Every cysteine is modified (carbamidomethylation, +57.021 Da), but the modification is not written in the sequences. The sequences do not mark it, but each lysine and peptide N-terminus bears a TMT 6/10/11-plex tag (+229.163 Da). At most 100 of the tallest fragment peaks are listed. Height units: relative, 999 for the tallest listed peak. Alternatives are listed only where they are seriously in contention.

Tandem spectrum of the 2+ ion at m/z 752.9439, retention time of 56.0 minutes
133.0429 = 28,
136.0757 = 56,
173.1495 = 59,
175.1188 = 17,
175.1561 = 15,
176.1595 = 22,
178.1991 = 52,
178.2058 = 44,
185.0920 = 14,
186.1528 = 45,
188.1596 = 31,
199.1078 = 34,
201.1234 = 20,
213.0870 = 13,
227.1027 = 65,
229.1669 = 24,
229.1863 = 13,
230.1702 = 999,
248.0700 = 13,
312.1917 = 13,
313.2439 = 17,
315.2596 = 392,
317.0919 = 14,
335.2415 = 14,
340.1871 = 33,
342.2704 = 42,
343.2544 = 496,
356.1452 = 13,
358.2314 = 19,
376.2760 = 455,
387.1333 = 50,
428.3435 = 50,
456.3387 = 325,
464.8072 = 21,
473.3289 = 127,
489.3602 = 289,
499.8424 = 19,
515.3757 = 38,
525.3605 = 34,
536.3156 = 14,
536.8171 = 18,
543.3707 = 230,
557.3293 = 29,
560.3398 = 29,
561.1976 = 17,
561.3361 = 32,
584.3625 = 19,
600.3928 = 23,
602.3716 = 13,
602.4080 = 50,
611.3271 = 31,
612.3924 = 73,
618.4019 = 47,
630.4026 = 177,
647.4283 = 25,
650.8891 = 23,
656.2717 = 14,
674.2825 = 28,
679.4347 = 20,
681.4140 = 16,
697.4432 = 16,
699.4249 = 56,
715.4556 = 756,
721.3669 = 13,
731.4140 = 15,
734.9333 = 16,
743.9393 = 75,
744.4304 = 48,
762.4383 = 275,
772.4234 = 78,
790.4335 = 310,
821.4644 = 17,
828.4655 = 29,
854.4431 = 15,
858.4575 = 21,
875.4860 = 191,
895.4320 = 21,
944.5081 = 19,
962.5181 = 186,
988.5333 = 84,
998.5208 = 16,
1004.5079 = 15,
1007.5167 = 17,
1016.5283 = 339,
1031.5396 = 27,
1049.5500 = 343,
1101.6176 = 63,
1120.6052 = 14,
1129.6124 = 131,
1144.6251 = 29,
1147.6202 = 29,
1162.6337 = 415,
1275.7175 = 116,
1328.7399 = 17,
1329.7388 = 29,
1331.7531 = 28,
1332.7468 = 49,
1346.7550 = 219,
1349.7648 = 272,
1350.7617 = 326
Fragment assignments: y1 376.2760 | y2 489.3602 | y3 618.4019 | y4 715.4556 | y4++ 358.2314 | y5 875.4860 | y6 962.5181 | y7 1049.5500 | y8 1162.6337 | b1 343.2544 | b2 456.3387 | b3 543.3707 | b4 630.4026 | b5 790.4335 | b7 1016.5283 | b8 1129.6124 | y3-H2O 600.3928 | y4-H2O 697.4432 | y5-NH3 858.4575 | y6-H2O 944.5081 | y7-H2O 1031.5396 | y8-H2O 1144.6251 | b3-H2O 525.3605 | b4-H2O 612.3924 | b5-H2O 772.4234 | b7-H2O 998.5208 | a1 315.2596 | a2 428.3435 | a3 515.3757 | a4 602.4080 | a5 762.4383 | a7 988.5333 | a8 1101.6176 | precursor-H2O++ 743.9393 | precursor-NH3++ 744.4304 | int PE-CO 199.1078 | int LS 201.1234 | int PE 227.1027 | int SC 248.0700 | int PEI 340.1871 | int CPE 387.1333 | Imm-C(cam) 133.0429 | cleaved tag 230.1702
Proposed peptides:
- ILSSCPEIK: 0.99
Mods: only the fixed ones; Molecular formula: C61[13C]8H119N13[15N]2O19S; Calculated mass: 1503.8736 Da; Error: -0.3 ppm; Matched intensity: 76%; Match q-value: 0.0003; From protein: Pyridoxal phosphate homeostasis protein (Plpbp, Q9Z2Y8); Position in protein: 82-90

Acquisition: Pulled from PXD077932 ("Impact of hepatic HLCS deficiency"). Sample source (organism): Mus musculus. Conditions of this sample: run type: fraction series; material: liver; genotype: Hlcs floxed; time: 24 h fasted; tmt mix: eGFP-injected control and iCre-injected Hlcs liver knockout; fraction: 9. enzyme=trypsin. Spectra were recorded on Orbitrap Fusion Lumos using HCD fragmentation.